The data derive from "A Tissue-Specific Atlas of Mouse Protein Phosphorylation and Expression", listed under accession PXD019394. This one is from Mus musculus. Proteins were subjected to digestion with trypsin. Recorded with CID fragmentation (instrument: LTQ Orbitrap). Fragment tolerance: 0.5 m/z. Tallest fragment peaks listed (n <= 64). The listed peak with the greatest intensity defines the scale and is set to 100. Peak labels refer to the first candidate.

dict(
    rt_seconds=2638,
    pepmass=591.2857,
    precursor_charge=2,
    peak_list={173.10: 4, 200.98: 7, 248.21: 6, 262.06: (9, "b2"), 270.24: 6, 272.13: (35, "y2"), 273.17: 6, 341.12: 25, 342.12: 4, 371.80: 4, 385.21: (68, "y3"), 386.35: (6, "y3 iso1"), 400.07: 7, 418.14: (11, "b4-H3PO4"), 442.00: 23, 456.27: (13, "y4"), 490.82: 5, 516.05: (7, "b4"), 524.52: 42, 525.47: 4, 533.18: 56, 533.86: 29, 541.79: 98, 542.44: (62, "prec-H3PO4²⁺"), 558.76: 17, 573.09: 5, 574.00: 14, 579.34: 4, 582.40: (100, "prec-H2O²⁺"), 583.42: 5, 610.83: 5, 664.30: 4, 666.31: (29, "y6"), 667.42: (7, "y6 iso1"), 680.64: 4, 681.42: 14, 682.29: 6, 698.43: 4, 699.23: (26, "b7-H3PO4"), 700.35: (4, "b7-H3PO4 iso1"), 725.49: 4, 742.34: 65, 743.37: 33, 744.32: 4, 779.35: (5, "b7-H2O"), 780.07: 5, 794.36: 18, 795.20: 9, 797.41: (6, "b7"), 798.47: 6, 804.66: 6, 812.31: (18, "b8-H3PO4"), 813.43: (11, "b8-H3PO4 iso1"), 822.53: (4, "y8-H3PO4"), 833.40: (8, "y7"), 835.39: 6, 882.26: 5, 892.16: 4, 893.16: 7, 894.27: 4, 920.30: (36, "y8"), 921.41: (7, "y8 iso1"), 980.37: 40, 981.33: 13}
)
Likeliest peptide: FNSS[Phospho]PLALPR
Conf.: 80%
Alternative assignments: FNS[Phospho]SPLALPR, 5%
Same sequence; the site is what is uncertain.
Source protein: BEN domain containing 2 (Bend2, A0A140LIQ5)
Taxon: Mus musculus
Precursor neutral mass: 1180.557 Da